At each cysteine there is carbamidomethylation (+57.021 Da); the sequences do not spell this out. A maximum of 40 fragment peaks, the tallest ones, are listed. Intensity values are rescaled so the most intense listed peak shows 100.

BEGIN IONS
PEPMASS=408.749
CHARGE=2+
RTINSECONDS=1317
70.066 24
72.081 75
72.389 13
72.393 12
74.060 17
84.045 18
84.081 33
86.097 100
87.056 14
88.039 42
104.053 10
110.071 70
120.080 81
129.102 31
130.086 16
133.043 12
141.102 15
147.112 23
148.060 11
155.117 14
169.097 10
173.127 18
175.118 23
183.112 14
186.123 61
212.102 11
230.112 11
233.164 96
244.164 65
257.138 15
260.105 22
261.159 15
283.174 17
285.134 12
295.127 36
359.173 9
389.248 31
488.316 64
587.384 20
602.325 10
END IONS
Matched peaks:
mz,ion
72.08,imm(V)
74.06,imm(T)
86.10,imm(L/I)
175.12,y1
212.10,b3-H2O
230.11,b3
389.25,y3
488.32,y4
587.38,y5
Best match: AGTVVTLR (almost certain)
Calculated monoisotopic mass: 815.4865 Da; Bonds covered: 4 of 7; Organism: Nitrospira moscoviensis

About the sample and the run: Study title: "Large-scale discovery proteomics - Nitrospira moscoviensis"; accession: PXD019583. The material is from Nitrospira moscoviensis. The sample: run type: fraction series; strain: M-1; genome: NZ_CP011801.1; material: cells; medium: NOB mineral salts medium with nitrite; setting: membrane bioreactor, steady state; extract: soluble protein fraction, high pH reversed-phase fractionated; fraction: high pH fraction 8. Enzyme used for proteolysis: trypsin. Measurements were performed with Q Exactive as the instrument.